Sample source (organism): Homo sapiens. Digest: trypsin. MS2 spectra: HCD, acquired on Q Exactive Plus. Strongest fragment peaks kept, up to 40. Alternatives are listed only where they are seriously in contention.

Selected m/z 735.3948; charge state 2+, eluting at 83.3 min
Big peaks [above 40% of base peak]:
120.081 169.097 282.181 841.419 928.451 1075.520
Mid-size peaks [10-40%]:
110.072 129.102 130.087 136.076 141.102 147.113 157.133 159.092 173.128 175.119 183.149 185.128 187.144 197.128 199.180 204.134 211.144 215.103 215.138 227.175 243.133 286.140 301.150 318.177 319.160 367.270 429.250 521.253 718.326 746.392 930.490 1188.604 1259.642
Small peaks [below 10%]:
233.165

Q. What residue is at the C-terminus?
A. Arginine, R.

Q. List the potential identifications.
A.
#1 IPAIFSPAFYTSR, probability 0.99

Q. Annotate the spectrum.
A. 120.081: imm. F; 136.076: imm. Y; 141.102: internal PA-CO; 157.133: internal AI-CO; 169.097: internal PA; 175.119: y1; 183.149: a2; 185.128: internal AI; 211.144: b2; 282.181: b3; 429.250: internal PAIF; 841.419: y7; 928.451: y8; 1075.520: y9; 1188.604: y10; 1259.642: y11

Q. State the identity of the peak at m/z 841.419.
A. Peak m/z 841.419 -> y7: the last 7 residues (PAFYTSR), charge 1+.

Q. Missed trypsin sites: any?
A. It has none.